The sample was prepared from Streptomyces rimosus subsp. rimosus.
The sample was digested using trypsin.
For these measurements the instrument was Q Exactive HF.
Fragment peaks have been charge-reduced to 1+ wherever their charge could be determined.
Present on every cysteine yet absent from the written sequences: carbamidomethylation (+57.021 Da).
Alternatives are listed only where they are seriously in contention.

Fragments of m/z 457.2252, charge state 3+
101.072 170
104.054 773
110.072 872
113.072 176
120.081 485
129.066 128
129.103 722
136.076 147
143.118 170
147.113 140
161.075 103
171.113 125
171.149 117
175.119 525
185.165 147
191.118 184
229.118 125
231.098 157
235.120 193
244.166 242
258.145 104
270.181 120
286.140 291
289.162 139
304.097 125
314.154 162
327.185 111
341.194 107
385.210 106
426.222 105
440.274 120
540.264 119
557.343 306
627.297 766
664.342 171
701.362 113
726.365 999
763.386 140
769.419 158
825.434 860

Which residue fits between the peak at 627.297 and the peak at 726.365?
The residue matching the gap of 99.068 is valine (V), residue mass 99.068.

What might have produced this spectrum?
AGMDGIVVSNHGGR
Confidence: very high

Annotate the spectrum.
101.072 a2, 104.054 M immonium, 110.072 H immonium, 129.066 b2, 143.118 GI-CO internal, 171.113 GI internal, 175.119 y1, 270.181 GIV internal, 286.140 DGI internal, 289.162 y3, 304.097 GMD internal, 314.154 y6²⁺, 385.210 DGIV internal, 426.222 y4, 540.264 y5, 627.297 y6, 726.365 y7, 825.434 y8